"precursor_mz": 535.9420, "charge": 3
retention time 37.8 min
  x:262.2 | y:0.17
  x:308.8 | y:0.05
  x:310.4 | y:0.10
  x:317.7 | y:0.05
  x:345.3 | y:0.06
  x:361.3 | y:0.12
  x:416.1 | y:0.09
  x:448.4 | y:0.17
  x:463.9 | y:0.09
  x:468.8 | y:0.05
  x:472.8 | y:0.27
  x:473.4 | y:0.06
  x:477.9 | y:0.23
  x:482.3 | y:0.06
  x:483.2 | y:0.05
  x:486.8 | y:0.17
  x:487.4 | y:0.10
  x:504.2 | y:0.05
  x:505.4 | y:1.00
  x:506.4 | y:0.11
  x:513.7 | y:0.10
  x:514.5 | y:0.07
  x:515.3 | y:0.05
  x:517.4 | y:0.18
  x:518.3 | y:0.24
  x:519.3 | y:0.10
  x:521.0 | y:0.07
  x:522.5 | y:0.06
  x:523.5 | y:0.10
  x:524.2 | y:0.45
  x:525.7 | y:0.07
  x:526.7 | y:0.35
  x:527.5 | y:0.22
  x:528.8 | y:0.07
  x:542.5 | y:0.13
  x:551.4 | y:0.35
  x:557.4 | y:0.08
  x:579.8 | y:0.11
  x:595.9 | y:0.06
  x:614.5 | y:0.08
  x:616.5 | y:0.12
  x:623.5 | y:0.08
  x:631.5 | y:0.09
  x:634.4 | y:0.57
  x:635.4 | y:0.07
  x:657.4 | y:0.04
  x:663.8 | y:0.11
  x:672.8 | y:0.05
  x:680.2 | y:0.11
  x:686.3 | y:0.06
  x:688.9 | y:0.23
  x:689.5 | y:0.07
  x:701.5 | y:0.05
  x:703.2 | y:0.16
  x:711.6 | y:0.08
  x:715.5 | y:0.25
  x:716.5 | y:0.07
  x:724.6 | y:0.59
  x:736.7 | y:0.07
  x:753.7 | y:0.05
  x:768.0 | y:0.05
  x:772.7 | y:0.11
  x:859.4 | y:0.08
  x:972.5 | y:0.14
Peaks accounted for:
  262.2 y_2
  317.7 y_6++
  345.3 b_4
  361.3 y_3
  448.4 y_4
  486.8 b_10++
  505.4 y_5
  506.4 y_5 13C
  542.5 b_11-H2O++
  551.4 b_11++
  579.8 b_12++
  595.9 y_11++
  623.5 b_13++
  631.5 y_12++
  634.4 y_6
  635.4 y_6 13C
  657.4 b_7
  663.8 b_14-H2O++
  688.9 y_13++
  715.5 y_14-H2O++
  724.6 y_14++
  768.0 y_15++
  859.4 b_9
  972.5 b_10
Proposed sequence: ASADAKIDSLEGSVSR - 0.99
Modified residues: none | Elemental formula: C65H112N20O27 | Theoretical neutral mass: 1604.8006 Da | Precursor mass error: +2.2 ppm | Matched intensity: 52% | Bond coverage: 12 of 15 | Neutral mass: 1604.804 Da | Order taken from the database: K6-I7, D8-S9, S15-R16

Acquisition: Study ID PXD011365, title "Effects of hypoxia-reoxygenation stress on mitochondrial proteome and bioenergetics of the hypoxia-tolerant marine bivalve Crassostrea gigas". Sample species: Magallana gigas. Gill mitochondria isolated; total proteins separated by 1D PAGE and in-gel trypsin digested (LTQ Orbitrap Classic), or phosphoproteins enriched with Pro-Q Diamond, short 1D PAGE cleanup, in-gel digestion, StageTips; C18 nanoLC, data-dependent CID MS/MS on LTQ Orbitrap Velos. Sample details: material: gill mitochondria. Proteins were proteolysed with trypsin. MS2 fragmentation method: CID. The fragment scans are low resolution (about ±0.5 m/z).